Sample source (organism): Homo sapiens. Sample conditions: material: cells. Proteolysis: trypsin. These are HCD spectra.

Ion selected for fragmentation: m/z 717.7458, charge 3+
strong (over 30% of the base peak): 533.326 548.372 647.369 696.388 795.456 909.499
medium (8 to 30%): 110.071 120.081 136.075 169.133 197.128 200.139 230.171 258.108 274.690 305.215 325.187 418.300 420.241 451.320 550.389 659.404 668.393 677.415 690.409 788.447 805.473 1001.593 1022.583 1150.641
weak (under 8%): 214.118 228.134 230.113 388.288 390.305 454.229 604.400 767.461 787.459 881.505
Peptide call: [TMTpro]-DLYVNIQPVQEPK[TMTpro] (high)
Molecular formula: C86[13C]14H161N19[15N]4O28
Monoisotopic mass: 2150.2233 Da
Matched intensity: 81%
Bond coverage: 11 of 12
Species: Homo sapiens
Precursor neutral mass: 2150.216 Da
Order taken from the database: P8-V9
Marked peaks:
| m/z | ion |
|---|---|
| 548.372 | y2 |
| 696.388 | b3 |
| 909.499 | b5 |
| 795.456 | b4 |
| 533.326 | b2 |
| 451.320 | y1 |
| 169.133 | PV-28 internal |
| 136.075 | imm(Y) |
| 325.187 | QPV internal |
| 420.241 | b1 |
| 1001.593 | y6 |
| 1022.583 | b6 |
| 659.404 | y3-18 |
| 677.415 | y3 |
| 668.393 | a3 |
| 274.690 | y2^2+ |
| 788.447 | y4-17 |
| 305.215 | intact tag |
| 805.473 | y4 |
| 197.128 | PV internal |
| 200.139 | NI-28 internal |
| 258.108 | QE internal |
| 1150.641 | b7 |
| 214.118 | VN internal |
| 228.134 | NI internal |
| 454.229 | PVQE internal |
| 881.505 | a5 |
| 767.461 | a4 |
| 230.113 | QE-28 internal |
| 787.459 | y4-18 |